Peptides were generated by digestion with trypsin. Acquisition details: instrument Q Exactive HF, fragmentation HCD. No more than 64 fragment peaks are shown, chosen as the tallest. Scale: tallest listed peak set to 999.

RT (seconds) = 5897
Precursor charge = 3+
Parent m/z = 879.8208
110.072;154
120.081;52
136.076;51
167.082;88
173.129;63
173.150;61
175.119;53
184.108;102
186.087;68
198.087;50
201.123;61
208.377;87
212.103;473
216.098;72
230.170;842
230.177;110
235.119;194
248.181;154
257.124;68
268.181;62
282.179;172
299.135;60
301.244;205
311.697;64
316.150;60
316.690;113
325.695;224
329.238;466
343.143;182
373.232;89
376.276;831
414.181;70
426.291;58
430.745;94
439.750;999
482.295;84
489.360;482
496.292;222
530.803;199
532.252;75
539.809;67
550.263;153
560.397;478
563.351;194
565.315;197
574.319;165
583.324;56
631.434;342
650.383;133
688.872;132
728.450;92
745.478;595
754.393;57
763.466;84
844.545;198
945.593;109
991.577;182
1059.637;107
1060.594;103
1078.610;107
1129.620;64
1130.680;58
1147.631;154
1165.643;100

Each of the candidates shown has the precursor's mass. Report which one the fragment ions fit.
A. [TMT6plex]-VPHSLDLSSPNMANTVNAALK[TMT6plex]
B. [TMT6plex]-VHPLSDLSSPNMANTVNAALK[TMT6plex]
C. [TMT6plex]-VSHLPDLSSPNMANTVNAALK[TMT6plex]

Candidate A. Matches (b and y ions) = 25 for A, 22 for B and 20 for C.

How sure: near certain
Peak assignments:
376.276,y1
489.360,y2
560.397,y3
631.434,y4
745.478,y5
844.545,y6
945.593,y7
1059.637,y8
1130.680,y9
329.238,b1
426.291,b2
563.351,b3
282.179,b3^2+
650.383,b4
325.695,b4^2+
763.466,b5
439.750,b6^2+
991.577,b7
496.292,b7^2+
1078.610,b8
539.809,b8^2+
1165.643,b9
583.324,b9^2+
688.872,b11^2+
754.393,b12^2+
728.450,y5-NH3
316.690,b4-H2O^2+
373.232,b5-H2O^2+
430.745,b6-H2O^2+
1060.594,b8-H2O
530.803,b8-H2O^2+
1147.631,b9-H2O
574.319,b9-H2O^2+
301.244,a1
173.129,internal SL-CO
184.108,internal PN-CO
186.087,internal AN
198.087,internal NT-H2O
201.123,internal SL
212.103,internal PN
216.098,internal NT
235.119,internal PH
257.124,internal NAA
299.135,internal SPN
316.150,internal SLD
343.143,internal PNM
414.181,internal PNMA
550.263,internal PHSLD
110.072,H immonium
230.170,whole tag